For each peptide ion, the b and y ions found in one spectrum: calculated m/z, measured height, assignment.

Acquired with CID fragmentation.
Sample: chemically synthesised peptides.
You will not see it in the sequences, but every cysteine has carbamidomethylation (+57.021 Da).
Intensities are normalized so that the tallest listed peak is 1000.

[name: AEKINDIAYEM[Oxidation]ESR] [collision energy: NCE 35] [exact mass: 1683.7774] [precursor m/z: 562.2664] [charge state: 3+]
| mass/charge | Relative intensity | label |
| ---: | ---: | ---: |
| 415.671 | 1000 | y6(2+) |
| 830.335 | 705 | y6 |
| 667.272 | 589 | y5 |
| 855.457 | 568 | b8 |
| 901.372 | 537 | y7 |
| 451.190 | 432 | y7(2+) |
| 428.232 | 389 | b8(2+) |
| 538.229 | 379 | y4 |
| 556.309 | 358 | b5 |
| 509.764 | 326 | b9(2+) |
| 784.420 | 326 | b7 |
| 671.336 | 284 | b6 |
| 742.856 | 284 | y12(2+) |
| 392.714 | 242 | b7(2+) |
| 712.324 | 137 | b12(2+) |
| 507.732 | 126 | y8(2+) |
| 391.194 | 116 | y3 |
| 262.151 | 84 | y2 |
| 334.139 | 84 | y5(2+) |
| 442.266 | 84 | b4 |
| 329.182 | 74 | b3 |
| 647.803 | 74 | b11(2+) |
| 574.285 | 63 | b10(2+) |
| 755.840 | 53 | b13(2+) |
| 1018.520 | 53 | b9 |
| 175.119 | 42 | y1 |
| 201.087 | 32 | b2 |
| 336.172 | 32 | b6(2+) |
| 221.637 | 21 | b4(2+) |
| 622.267 | 21 | y10(2+) |
END

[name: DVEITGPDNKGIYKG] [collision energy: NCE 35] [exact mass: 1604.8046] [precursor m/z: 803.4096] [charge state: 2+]
| mass/charge | Relative intensity | label |
| ---: | ---: | ---: |
| 1048.542 | 1000 | y10 |
| 1149.590 | 947 | y11 |
| 779.441 | 500 | y7 |
| 991.521 | 474 | y9 |
| 631.841 | 447 | y12(2+) |
| 745.896 | 447 | y14(2+) |
| 1239.622 | 447 | b12 |
| 344.145 | 368 | b3 |
| 696.362 | 316 | y13(2+) |
| 1402.685 | 263 | b13 |
| 457.229 | 184 | b4 |
| 558.277 | 184 | b5 |
| 575.299 | 158 | y11(2+) |
| 367.198 | 132 | y3 |
| 537.303 | 105 | y5 |
| 765.894 | 105 | b14(2+) |
| 1262.674 | 105 | y12 |
| 524.775 | 79 | y10(2+) |
| 615.298 | 79 | b6 |
| 665.398 | 53 | y6 |
| 1126.537 | 53 | b11 |
| 827.378 | 26 | b8 |
| 1391.717 | 26 | y13 |
END

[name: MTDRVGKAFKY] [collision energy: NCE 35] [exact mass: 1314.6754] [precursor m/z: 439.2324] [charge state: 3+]
| mass/charge | Relative intensity | label |
| ---: | ---: | ---: |
| 592.825 | 1000 | y10(2+) |
| 567.808 | 760 | b10(2+) |
| 542.301 | 400 | y9(2+) |
| 484.787 | 390 | y8(2+) |
| 430.226 | 290 | b8(2+) |
| 182.081 | 210 | y1 |
| 528.282 | 130 | y4 |
| 394.708 | 110 | b7(2+) |
| 348.122 | 90 | b3 |
| 233.095 | 70 | b2 |
| 357.203 | 70 | y6(2+) |
| 457.245 | 50 | y3 |
| 503.761 | 50 | b9(2+) |
| 310.176 | 30 | y2 |
| 406.737 | 30 | y7(2+) |
| 660.313 | 30 | b6 |
| 328.692 | 20 | y5(2+) |
| 504.223 | 20 | b4 |
| 603.292 | 20 | b5 |
| 713.398 | 20 | y6 |
| 788.408 | 20 | b7 |
| 1006.514 | 20 | b9 |
| 264.644 | 10 | y4(2+) |
| 859.445 | 10 | b8 |
END

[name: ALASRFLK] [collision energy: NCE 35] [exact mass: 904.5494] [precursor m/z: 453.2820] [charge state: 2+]
| mass/charge | Relative intensity | label |
| ---: | ---: | ---: |
| 721.436 | 1000 | y6 |
| 759.451 | 640 | b7 |
| 361.221 | 470 | y6(2+) |
| 417.763 | 410 | y7(2+) |
| 185.128 | 260 | b2 |
| 650.398 | 250 | y5 |
| 147.113 | 120 | y1 |
| 646.367 | 120 | b6 |
| 499.299 | 60 | b5 |
| 256.166 | 50 | b3 |
| 260.197 | 50 | y2 |
| 407.265 | 50 | y3 |
| 563.366 | 50 | y4 |
| 380.229 | 30 | b7(2+) |
| 325.703 | 20 | y5(2+) |
| 343.198 | 20 | b4 |
| 323.687 | 10 | b6(2+) |
| 834.520 | 10 | y7 |
END

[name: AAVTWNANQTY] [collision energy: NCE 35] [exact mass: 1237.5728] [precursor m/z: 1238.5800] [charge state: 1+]
| mass/charge | Relative intensity | label |
| ---: | ---: | ---: |
| 1057.506 | 1000 | b10 |
| 956.458 | 860 | b9 |
| 997.437 | 520 | y8 |
| 896.390 | 350 | y7 |
| 714.357 | 280 | b7 |
| 710.310 | 220 | y6 |
| 828.400 | 140 | b8 |
| 643.320 | 110 | b6 |
| 1096.506 | 90 | y9 |
| 525.230 | 70 | y4 |
| 529.277 | 70 | b5 |
| 1167.543 | 30 | y10 |
| 411.187 | 20 | y3 |
| 596.267 | 20 | y5 |
END